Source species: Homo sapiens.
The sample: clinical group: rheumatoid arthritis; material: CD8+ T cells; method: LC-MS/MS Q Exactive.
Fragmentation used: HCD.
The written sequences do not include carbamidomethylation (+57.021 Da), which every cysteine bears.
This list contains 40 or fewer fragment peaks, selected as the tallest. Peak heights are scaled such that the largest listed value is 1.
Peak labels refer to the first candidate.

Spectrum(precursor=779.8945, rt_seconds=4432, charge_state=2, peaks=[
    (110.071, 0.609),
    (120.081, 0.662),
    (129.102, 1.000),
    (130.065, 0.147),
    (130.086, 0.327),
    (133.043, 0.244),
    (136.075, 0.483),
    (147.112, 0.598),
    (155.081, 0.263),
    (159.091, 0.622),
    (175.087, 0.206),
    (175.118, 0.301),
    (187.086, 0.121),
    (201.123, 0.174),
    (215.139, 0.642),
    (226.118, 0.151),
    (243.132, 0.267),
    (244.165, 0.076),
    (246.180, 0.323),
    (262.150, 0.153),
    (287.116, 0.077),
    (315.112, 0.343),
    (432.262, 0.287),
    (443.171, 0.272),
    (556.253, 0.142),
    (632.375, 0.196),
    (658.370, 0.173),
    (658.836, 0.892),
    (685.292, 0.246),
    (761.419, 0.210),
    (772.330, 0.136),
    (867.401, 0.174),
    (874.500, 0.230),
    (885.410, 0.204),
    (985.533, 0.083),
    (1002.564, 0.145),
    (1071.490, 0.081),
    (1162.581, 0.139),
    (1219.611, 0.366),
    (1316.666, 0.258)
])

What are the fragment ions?
129.102 is y1-H2O; 130.086 is y1-NH3; 133.043 is imm C(cam); 147.112 is y1; 155.081 is int PG; 159.091 is imm W; 201.123 is int SL; 215.139 is a2; 243.132 is b2; 246.180 is y2; 315.112 is int PGC; 432.262 is y3; 443.171 is int PGCQ; 556.253 is int PGCQL; 632.375 is y5; 658.836 is y11²⁺; 685.292 is b6; 761.419 is y6; 874.500 is y7; 985.533 is y8-NH3; 1002.564 is y8; 1162.581 is y9; 1219.611 is y10; 1316.666 is y11

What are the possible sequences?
{"LEPGCQLESLWVK": "90%"}

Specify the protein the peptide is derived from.
Ribonuclease inhibitor (RNH1, P13489), residues 309 to 321.

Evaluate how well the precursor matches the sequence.
Theory gives m/z 779.9003; the error is then -7.5 ppm.

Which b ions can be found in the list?
b2 and b6.